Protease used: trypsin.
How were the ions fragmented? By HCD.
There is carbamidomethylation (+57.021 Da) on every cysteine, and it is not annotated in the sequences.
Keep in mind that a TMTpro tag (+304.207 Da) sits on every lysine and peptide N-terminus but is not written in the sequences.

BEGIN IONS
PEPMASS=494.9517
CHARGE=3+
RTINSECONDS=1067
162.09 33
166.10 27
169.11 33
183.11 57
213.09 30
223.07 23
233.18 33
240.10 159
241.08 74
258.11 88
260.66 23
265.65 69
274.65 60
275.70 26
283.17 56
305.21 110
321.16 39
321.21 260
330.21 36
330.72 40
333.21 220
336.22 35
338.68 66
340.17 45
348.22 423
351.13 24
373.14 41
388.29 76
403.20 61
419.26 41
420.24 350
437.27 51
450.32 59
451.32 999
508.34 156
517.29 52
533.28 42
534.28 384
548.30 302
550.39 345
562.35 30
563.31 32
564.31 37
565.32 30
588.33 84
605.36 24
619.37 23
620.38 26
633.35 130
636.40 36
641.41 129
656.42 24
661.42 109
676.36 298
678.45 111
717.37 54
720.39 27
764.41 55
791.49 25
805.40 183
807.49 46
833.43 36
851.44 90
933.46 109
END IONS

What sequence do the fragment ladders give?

For precursor m/z 494.9517 and charge 3+: neutral mass 1481.833 Da.

y series (read from the C-terminus; start 19.018, water plus a proton):
y1 451.32: +432.30 = K(+304.21)
y2 550.39: +99.07 = V
y3 678.45: +128.06 = Q
y4 807.49: +129.04 = E
From the final y ion to the full peptide (MH+): 675.35 = a gap (residues unknown)

b series, read from the N-terminus, beginning at a proton (1.007):
b1 420.24: +419.23 = D with the terminal +304.21
b2 548.30: +128.06 = Q
b3 676.36: +128.06 = Q
b4 805.40: +129.04 = E
b5 933.46: +128.06 = Q
From the final b ion to the whole peptide (MH+ minus water): 531.37 = a gap consistent with K(+304.21) + V

The peptide comes out as DQQEQVK, calculated mass 1481.834 Da.

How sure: 99%
Identified fragments:
y1 +K 451.32
y2 +V 550.39
y2^2+ 275.70
y3 +Q 678.45
y4 +E 807.49
b1 +D 420.24
b2 +Q 548.30
b3 +Q 676.36
b4 +E 805.40
b5 +Q 933.46
y3-NH3 661.42
int QE-H2O 240.10
int QE 258.11
cleaved tag 305.21